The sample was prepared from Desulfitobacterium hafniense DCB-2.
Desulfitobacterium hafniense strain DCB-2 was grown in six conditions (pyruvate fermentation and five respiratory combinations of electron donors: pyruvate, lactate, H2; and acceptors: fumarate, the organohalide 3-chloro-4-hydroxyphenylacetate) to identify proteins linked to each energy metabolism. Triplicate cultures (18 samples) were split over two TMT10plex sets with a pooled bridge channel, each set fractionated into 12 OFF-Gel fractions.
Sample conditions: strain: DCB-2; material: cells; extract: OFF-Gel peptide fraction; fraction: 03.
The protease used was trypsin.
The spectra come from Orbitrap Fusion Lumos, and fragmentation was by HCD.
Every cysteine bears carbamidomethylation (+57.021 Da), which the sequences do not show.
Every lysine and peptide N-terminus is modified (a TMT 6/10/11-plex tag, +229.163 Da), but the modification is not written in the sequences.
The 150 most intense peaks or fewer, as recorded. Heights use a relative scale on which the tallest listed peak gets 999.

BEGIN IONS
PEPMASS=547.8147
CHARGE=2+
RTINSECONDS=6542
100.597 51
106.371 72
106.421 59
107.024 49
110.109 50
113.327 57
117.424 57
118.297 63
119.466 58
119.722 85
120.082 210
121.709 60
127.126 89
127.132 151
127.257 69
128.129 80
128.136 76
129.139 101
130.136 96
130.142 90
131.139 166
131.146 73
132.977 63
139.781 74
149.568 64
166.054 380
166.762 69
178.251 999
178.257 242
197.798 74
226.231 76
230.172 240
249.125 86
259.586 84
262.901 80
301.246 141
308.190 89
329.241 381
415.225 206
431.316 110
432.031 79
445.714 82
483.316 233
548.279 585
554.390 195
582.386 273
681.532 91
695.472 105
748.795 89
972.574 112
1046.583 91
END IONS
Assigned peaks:
b1 329.24
y1 166.05
b4 582.39
whole tag 230.17
b3 483.32
Imm-F 120.08
a4 554.39
tag reporter 131.14
tag reporter 127.13
a1 301.25
b5 695.47
tag reporter 129.14
tag reporter 130.14
tag reporter 130.14
tag reporter 127.13
y2-CH4SO 249.13
tag reporter 128.13
tag reporter 128.14
tag reporter 131.15
Interpretation: VPGVLSFM(+15.99) (secure)
Mods: oxidation on M8
Elemental formula: C48[13C]4H84N9[15N]O13S
Precursor mass error: +9.5 ppm
Matched intensity: 44%
Backbone bonds with an ion: 5 of 7
Cleavage: one end was not made by the enzyme